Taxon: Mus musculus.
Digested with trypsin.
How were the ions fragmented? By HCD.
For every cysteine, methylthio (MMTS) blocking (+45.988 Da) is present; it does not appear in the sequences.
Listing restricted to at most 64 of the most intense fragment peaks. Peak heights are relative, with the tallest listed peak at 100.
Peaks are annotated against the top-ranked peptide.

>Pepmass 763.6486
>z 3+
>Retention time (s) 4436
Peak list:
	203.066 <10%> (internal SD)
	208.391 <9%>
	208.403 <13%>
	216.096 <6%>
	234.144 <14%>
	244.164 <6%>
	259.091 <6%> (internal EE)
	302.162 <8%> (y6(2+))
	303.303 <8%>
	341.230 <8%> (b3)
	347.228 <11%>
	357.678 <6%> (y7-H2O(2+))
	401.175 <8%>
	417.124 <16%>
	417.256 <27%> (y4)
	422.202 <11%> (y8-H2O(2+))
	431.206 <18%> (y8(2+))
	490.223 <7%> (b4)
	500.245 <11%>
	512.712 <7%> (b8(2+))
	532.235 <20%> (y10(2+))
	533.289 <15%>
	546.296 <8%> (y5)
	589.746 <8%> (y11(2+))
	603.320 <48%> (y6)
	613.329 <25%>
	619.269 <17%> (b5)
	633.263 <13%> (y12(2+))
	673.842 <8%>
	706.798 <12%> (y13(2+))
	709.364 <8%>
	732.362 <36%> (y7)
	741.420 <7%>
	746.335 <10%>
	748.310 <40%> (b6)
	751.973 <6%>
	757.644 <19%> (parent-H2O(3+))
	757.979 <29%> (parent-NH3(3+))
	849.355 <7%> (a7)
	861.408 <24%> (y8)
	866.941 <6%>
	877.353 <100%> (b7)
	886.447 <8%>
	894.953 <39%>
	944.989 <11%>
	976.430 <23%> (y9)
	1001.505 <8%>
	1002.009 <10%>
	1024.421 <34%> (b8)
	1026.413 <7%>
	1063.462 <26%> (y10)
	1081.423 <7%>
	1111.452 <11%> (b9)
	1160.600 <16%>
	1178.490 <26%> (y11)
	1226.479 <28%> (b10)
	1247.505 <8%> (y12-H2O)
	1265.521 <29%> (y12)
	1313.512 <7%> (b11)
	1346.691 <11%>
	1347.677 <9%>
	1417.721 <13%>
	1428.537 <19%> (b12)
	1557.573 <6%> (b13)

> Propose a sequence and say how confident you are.
RIACEEEFSDSDEEGEGGRK
Conf.: firm, 99%

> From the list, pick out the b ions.
b3, b4, b5, b6, b7, b8, b9, b10, b11, b12 and b13.

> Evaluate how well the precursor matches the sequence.
Expected m/z 763.6513; deviation -3.6 ppm.

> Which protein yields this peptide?
Histone deacetylase 1 (Hdac1, O09106), residues 413 to 432.